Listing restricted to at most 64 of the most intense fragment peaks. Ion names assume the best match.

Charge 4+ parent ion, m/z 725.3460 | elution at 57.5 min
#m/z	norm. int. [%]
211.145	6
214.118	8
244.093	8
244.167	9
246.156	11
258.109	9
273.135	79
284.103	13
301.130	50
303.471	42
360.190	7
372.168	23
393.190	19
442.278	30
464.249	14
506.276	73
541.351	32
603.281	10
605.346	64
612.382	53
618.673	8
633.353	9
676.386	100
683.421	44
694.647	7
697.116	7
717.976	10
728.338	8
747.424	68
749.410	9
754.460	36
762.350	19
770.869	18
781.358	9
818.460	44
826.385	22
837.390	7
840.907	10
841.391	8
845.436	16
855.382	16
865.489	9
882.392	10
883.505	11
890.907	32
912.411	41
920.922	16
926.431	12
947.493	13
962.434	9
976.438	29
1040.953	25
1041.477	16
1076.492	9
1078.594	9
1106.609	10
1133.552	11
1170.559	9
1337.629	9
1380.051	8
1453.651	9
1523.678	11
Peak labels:
m/z 214.118: internal NV
m/z 244.093: internal DQ
m/z 246.156: y2
m/z 258.109: internal QE
m/z 273.135: a2
m/z 284.103: b2-NH3
m/z 301.130: b2
m/z 372.168: b3
m/z 393.190: y3
m/z 442.278: y4-CH4SO
m/z 506.276: y4
m/z 605.346: y5
m/z 612.382: y6-CH4SO
m/z 676.386: y6
m/z 683.421: y7-CH4SO
m/z 717.976: b20+++
m/z 747.424: y7
m/z 754.460: y8-CH4SO
m/z 781.358: b15++
m/z 818.460: y8
m/z 883.505: y9-CH4SO
m/z 912.411: b17++
m/z 947.493: y9
m/z 976.438: b18++
m/z 1040.953: b19++
m/z 1076.492: b20++
m/z 1337.629: y12
Peptide matches:
1. NWADATSNVHHISAGFDQEAAAVLM(ox)AR	90%
PTMs: oxidation on M25 | Protein: Protein transport protein SEC23 (Sec23, A0A0B4K5Z8) | Taxon: Drosophila melanogaster | Stretches of unproven order: N1-W2, D4-G15, F16-D17, A26-R27

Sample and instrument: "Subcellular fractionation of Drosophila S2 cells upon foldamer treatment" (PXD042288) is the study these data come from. Species sampled: Drosophila melanogaster. Sample conditions: material: cultured cells; medium: Schneider's Drosophila medium; time: 48 h. Proteins were subjected to digestion with trypsin. Instrument: Q Exactive HF, HCD.